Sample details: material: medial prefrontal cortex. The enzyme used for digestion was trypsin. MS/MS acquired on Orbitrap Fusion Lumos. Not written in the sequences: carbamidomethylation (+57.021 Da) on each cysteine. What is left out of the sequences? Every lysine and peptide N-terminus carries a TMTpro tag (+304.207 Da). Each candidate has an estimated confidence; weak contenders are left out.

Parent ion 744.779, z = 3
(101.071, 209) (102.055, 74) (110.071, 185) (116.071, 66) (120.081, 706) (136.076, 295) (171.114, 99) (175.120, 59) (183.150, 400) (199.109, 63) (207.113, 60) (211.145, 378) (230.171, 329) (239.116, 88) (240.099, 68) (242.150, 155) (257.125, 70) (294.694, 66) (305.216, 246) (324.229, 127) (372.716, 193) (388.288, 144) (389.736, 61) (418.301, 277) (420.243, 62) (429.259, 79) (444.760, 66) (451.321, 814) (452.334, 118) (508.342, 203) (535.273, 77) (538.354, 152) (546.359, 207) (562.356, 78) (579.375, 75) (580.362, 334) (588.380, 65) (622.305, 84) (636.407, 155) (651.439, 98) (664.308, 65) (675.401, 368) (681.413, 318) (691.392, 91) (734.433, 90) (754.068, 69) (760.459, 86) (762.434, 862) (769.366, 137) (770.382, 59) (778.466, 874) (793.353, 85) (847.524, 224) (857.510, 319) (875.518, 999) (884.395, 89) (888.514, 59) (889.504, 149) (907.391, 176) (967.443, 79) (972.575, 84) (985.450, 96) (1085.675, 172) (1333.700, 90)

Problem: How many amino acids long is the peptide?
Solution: A total of 14 residues.

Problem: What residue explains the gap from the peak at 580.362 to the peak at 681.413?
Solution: Gap 101.051: threonine (T), residue mass 101.048.

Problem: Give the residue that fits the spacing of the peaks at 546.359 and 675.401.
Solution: Spacing 129.042 -> glutamate (E), residue mass 129.043.

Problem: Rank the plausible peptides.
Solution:
- LQESLPILQQPTEK - 99%

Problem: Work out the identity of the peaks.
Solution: y1 at 451.321; y2 at 580.362; y3 at 681.413; y4 at 778.466; y4++ at 389.736; b1 at 418.301; b2 at 546.359; b3 at 675.401; b4 at 762.434; b5 at 875.518; b6 at 972.575; y2-H2O at 562.356; y4-H2O at 760.459; y5-H2O at 888.514; y5-NH3 at 889.504; y5-H2O++ at 444.760; b5-H2O at 857.510; a5 at 847.524; internal PT-CO at 171.114; internal LP-CO at 183.150; internal PT at 199.109; internal LP at 211.145; internal LQ at 242.150; internal QQ at 257.125; internal LPI at 324.229; imm. Q at 101.071; imm. E at 102.055; cleaved tag at 305.216

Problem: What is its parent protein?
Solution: Perilipin-3 (Plin3, Q9DBG5), residues 103 to 116.